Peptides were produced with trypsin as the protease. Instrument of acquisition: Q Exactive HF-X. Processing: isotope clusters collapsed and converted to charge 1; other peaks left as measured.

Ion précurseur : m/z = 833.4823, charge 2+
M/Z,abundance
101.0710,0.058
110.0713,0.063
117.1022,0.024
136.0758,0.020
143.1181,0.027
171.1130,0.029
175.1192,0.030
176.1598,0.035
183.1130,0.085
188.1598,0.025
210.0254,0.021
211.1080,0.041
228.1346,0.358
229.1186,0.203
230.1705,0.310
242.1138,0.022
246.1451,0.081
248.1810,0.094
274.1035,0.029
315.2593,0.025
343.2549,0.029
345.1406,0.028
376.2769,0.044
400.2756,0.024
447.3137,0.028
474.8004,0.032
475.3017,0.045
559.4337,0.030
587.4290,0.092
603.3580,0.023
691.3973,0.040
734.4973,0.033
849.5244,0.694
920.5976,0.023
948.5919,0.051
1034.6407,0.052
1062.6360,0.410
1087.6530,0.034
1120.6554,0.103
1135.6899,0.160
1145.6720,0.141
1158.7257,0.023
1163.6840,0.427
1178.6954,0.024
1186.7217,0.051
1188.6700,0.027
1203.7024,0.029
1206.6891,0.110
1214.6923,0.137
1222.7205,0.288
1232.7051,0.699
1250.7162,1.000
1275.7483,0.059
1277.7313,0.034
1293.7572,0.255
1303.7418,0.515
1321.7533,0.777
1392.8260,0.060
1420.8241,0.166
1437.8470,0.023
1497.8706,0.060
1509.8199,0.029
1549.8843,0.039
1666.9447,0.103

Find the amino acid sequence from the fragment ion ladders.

Taking the precursor at m/z 833.4823 with its charge of 2+, we get a neutral mass of 1664.950 Da.

Take a proton (1.007) as the start and read the b series from the N-terminus:
b1 587.4290: +586.4217 = K(+229.16) with the terminal +229.16
b2 734.4973: +147.0683 = F
b3 849.5244: +115.0271 = D
b4 948.5919: +99.0675 = V
b5 1062.6360: +114.0441 = N
b6 1163.6840: +101.0480 = T
b7 1250.7162: +87.0322 = S
b8 1321.7533: +71.0371 = A
b9 1420.8241: +99.0708 = V
Interval from the last b ion to the full peptide (MH+ less H2O): 227.12 = a gap, perhaps A + R, or L/I + N, or Q + V

Partial sequence: [TMT6plex]-K[TMT6plex]FDVNTSAV{227.12}.

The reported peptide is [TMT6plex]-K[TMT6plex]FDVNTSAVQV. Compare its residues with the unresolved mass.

QV accounts for the 227.12 gap (calc. 227.127).
The peptide's calculated mass is 1664.950 Da.

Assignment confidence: firm
Peaks accounted for: Imm-Q = 101.0710, int. AV-CO = 143.1181, int. AV = 171.1130, y2-H2O+ = 228.1346, y2-NH3+ = 229.1186, intact tag = 230.1705, y2+ = 246.1451, a1+ = 559.4337, b1+ = 587.4290, b2+ = 734.4973, b3+ = 849.5244, a4+ = 920.5976, b4+ = 948.5919, a5+ = 1034.6407, b5+ = 1062.6360, a6+ = 1135.6899, b6-H2O+ = 1145.6720, b6+ = 1163.6840, a7+ = 1222.7205, b7-H2O+ = 1232.7051, b7+ = 1250.7162, a8+ = 1293.7572, b8-H2O+ = 1303.7418, b8+ = 1321.7533, a9+ = 1392.8260, b9+ = 1420.8241